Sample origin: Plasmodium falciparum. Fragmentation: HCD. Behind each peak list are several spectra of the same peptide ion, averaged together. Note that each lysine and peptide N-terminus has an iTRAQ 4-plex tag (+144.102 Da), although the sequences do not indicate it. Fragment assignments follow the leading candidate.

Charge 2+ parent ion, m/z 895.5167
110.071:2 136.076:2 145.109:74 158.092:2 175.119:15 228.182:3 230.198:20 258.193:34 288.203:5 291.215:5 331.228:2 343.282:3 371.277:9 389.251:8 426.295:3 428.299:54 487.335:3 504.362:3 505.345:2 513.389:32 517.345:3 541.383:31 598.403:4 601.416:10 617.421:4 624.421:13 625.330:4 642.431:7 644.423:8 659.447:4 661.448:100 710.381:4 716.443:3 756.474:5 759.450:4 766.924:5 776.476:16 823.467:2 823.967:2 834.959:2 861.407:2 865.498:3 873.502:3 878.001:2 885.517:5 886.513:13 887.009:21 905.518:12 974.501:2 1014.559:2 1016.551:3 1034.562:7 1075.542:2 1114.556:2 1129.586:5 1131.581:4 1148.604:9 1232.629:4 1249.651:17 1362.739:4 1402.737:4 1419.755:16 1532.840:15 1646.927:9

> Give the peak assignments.
y1 +R 175.119 | y2 +I 288.203 | y3 +T 389.251 | y4 +K 661.448 | y5 +D 776.476 | y6 +E 905.518 | y7 +E 1034.562 | y8 +N 1148.604 | y9 +T 1249.651 | y9(2+) 625.330 | y10 +L 1362.739 | y11 +G 1419.755 | y11(2+) 710.381 | y12 +L 1532.840 | y12(2+) 766.924 | b1 +L 258.193 | b2 +L 371.277 | b3 +G 428.299 | b4 +L 541.383 | b5 +T 642.431 | b6 +N 756.474 | b7 +E 885.517 | b8 +E 1014.559 | b9 +D 1129.586 | y1-17 158.092 | y4-17 644.423 | y5-17 759.450 | y7-18 1016.551 | y8-17 1131.581 | y9-17 1232.629 | y11-17 1402.737 | b5-18 624.421 | a1 230.198 | a2 343.282 | a4 513.389 | prec-18(2+) 886.513 | prec-17(2+) 887.009 | int KTI 487.335 | tag ion 145.109

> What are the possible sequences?
LLGLTNEEDKTIR - 0.99

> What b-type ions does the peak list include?
b1, b2, b3, b4, b5, b6, b7, b8 and b9.

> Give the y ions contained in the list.
y1, y2, y3, y4, y5, y6, y7, y8, y9, y10, y11 and y12.

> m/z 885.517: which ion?
The ion b7 accounts for m/z 885.517: the first 7 residues (LLGLTNE), charge 1+.